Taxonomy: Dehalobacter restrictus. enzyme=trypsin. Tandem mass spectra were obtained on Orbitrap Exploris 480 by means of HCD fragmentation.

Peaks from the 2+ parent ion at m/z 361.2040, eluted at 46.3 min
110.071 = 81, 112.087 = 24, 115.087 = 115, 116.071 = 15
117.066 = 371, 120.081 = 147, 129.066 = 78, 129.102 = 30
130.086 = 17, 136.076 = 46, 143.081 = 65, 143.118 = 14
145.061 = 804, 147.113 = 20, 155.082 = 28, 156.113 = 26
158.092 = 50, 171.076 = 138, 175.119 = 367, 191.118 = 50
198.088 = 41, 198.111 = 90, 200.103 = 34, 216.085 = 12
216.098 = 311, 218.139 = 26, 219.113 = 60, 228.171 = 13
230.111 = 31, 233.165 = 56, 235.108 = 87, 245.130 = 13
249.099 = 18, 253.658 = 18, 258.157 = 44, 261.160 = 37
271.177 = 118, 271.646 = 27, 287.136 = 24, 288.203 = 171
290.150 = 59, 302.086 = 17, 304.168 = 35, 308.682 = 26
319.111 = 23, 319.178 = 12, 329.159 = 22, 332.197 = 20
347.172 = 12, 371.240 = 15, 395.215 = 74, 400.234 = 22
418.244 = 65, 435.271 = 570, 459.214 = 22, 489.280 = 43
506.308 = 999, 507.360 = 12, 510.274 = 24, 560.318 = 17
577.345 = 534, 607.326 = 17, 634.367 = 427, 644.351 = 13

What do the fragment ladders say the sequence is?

The 2+ precursor at m/z 361.2040 corresponds to a neutral mass of 720.393 Da.

y ions read from the C-terminal end; the starting point is water plus a proton (19.018):
y1 175.119: +156.101 = R
y2 288.203: +113.084 = L/I
y3 435.271: +147.068 = F
y4 506.308: +71.037 = A
y5 577.345: +71.037 = A
y6 634.367: +57.022 = G
Subtract the last y ion from the whole peptide (MH+): 87.03 = S

In the b series, reading runs from the N-terminus and begins at a proton (1.007):
b2 145.061: +144.054 = possibly G + S
b3 216.098: +71.037 = A
b4 287.136: +71.038 = A
MH+ - H2O - last b ion: 416.25 = a gap, left open

Match: SGAAFLR, calculated mass 720.392 Da. The masses do not tell L from I, so that choice is not read from the ladders.

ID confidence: firm, 99%
Assigned peaks:
Imm-R-NH3	112.087
int(AA-CO)	115.087
a2	117.066
Imm-F	120.081
int(GA)	129.066
int(AA)	143.081
b2	145.061
y1-NH3	158.092
y1	175.119
int(AF-CO)	191.118
b3-H2O	198.088
int(GAA)	200.103
b3	216.098
int(AF)	219.113
int(FL-CO)	233.165
y4(2+)	253.658
int(FL)	261.160
y2-NH3	271.177
b4	287.136
y2	288.203
int(AAF)	290.150
int(AFL)	332.197
int(GAAF)	347.172
y3-NH3	418.244
y3	435.271
y4-NH3	489.280
y4	506.308
y5-NH3	560.318
y5	577.345
y6	634.367